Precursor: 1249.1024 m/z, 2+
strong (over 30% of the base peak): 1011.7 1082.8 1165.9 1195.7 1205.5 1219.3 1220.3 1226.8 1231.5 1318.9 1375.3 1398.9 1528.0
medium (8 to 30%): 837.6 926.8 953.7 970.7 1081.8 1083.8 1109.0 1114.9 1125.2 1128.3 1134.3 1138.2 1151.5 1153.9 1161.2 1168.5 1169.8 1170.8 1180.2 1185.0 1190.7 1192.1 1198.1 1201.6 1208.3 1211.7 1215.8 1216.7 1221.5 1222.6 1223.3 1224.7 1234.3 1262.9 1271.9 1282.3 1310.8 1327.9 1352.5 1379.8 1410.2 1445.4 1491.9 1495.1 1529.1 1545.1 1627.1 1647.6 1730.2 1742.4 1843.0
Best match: NVLNTLTDVEATGSASSSSTQADTK
Confidence: 0.90
Mods: none
Monoisotopic mass: 2496.1827 Da
Explained intensity: 35%
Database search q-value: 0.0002
Measured neutral mass: 2496.190 Da
Order taken from the database: N1-L6, T7-V9, S18-K25
What each peak is:
m/z 837.6: y8
m/z 1011.7: y10 +SS
m/z 1082.8: y11 +A
m/z 1169.8: y12 +S
m/z 1226.8: y13 +G
m/z 1327.9: y14 +T
m/z 1398.9: y15 +A
m/z 1528.0: y16 +E
m/z 1843.0: y19 +TDV
m/z 970.7: b9
m/z 1170.8: b11 +EA
m/z 1271.9: b12 +T
m/z 953.7: b9-NH3
m/z 1081.8: b10-H2O
m/z 1310.8: y14-NH3 or b13-H2O
m/z 1083.8: y11 iso1
m/z 1529.1: y16 iso1

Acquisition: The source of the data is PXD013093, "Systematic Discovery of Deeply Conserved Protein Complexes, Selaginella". The biological material was derived from Selaginella moellendorffii. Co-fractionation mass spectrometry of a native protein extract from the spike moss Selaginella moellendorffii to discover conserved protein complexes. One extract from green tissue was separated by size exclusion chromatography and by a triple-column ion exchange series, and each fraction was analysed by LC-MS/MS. Sample conditions: run type: fraction series; material: green tissue; extract: native protein extract, size exclusion chromatography; fraction: SEC fraction 05. The sample was digested using trypsin. Spectra from Orbitrap Fusion Lumos. The fragment scans are low resolution (about ±0.5 m/z).